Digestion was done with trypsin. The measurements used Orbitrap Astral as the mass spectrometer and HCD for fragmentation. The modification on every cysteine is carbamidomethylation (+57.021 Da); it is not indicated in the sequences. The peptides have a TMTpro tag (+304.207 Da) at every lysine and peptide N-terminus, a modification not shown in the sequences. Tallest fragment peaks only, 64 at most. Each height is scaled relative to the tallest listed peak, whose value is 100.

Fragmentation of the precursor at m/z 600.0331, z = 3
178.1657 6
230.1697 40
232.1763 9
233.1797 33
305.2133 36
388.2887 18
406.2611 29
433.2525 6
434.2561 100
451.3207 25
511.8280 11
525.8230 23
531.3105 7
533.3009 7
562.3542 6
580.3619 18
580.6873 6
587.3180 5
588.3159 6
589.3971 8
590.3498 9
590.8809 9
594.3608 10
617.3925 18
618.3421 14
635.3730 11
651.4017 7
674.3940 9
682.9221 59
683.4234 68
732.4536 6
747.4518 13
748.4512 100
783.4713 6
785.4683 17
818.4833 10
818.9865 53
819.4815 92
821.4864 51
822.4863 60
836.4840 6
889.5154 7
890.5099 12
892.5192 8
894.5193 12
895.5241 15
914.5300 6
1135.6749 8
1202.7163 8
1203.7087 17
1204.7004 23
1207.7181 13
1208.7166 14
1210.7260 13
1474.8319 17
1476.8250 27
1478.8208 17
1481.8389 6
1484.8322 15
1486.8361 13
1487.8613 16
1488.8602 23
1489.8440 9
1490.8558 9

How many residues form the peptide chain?
It has 8 residues.

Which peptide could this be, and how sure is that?
1. EPSKPAEK, probability 99%

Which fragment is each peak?
451.3207 y1+ | 580.3619 y2+ | 651.4017 y3+ | 748.4512 y4+ | 590.8809 y5++ | 682.9221 y7++ | 434.2561 b1+ | 531.3105 b2+ | 618.3421 b3+ | 525.8230 b4++ | 674.3940 b7++ | 562.3542 y2-H2O+ | 406.2611 a1+ | 590.3498 a3+ | 594.3608 precursor-NH3+++ | 617.3925 internal-PSK | 914.5300 internal-PSKPAE | 305.2133 cleaved tag | 683.4234 y7++ isotope